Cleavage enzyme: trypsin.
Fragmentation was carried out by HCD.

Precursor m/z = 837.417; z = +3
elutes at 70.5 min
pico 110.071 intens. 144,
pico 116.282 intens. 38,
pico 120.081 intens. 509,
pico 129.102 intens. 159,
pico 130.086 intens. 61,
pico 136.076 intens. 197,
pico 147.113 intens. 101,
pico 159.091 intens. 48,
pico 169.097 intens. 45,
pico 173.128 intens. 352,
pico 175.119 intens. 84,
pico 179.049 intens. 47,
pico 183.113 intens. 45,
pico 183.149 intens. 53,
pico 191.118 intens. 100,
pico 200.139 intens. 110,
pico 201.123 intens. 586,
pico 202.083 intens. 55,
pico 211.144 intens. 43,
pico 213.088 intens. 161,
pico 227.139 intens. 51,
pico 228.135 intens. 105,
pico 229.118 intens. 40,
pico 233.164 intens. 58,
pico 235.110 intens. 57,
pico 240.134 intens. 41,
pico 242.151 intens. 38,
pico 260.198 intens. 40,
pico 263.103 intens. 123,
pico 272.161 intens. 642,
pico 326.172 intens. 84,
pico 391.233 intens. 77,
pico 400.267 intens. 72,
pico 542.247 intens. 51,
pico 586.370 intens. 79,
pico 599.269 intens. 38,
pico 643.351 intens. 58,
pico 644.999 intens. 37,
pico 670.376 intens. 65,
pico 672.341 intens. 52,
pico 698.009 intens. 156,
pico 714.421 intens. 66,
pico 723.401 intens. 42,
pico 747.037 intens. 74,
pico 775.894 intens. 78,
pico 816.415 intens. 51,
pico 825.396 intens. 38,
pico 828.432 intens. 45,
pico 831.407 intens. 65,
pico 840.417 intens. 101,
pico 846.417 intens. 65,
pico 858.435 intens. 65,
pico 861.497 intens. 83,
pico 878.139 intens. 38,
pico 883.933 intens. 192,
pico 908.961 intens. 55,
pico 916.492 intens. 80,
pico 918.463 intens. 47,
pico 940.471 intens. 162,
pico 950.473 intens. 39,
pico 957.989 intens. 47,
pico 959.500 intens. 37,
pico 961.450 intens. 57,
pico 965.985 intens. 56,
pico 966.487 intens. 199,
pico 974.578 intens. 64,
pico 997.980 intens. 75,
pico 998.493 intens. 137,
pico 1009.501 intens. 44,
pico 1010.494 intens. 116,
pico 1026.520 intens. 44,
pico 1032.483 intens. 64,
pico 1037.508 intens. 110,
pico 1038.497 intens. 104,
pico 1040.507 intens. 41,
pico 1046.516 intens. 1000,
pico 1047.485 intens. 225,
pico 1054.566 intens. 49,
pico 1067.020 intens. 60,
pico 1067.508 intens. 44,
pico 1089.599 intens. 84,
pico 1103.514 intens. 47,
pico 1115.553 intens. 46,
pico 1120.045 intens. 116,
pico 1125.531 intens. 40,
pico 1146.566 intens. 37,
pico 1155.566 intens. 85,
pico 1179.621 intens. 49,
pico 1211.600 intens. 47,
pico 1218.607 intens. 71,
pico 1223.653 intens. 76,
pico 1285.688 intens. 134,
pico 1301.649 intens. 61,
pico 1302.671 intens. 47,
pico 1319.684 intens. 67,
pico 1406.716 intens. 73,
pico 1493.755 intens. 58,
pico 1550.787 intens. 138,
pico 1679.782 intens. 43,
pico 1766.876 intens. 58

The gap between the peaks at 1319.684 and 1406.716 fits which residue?
The gap comes to 87.032. The residue that fits is serine (S), residue mass 87.032.

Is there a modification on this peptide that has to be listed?
No, nothing to report.

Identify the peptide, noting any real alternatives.
SLAFPDLSEGSSTEDLFQSVKPR - 99%

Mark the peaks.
{"y19++": 1046.52, "b3": 272.16, "b2": 201.12, "imm. F": 120.08, "a2": 173.13, "y16++": 883.93, "y17++": 940.47, "internal-PD": 213.09, "y14": 1550.79, "b21++": 1120.05, "y19-H2O++": 1037.51, "y15++": 840.42, "y21++": 1155.57, "y9": 1089.60, "internal-PDL": 326.17, "y1": 175.12, "y7": 861.50, "y5": 586.37, "y14++": 775.89, "y18++": 997.98, "y20+++": 747.04, "y12": 1406.72, "y3": 400.27, "y11": 1319.68, "y6": 714.42, "p-H2O+++": 831.41, "y8": 974.58, "y13": 1493.76, "y16": 1766.88, "internal-PDLSE": 542.25, "y11-NH3": 1302.67, "b2-H2O": 183.11, "internal-DL": 229.12, "internal-PDLSEG": 599.27, "y21-H2O++": 1146.57}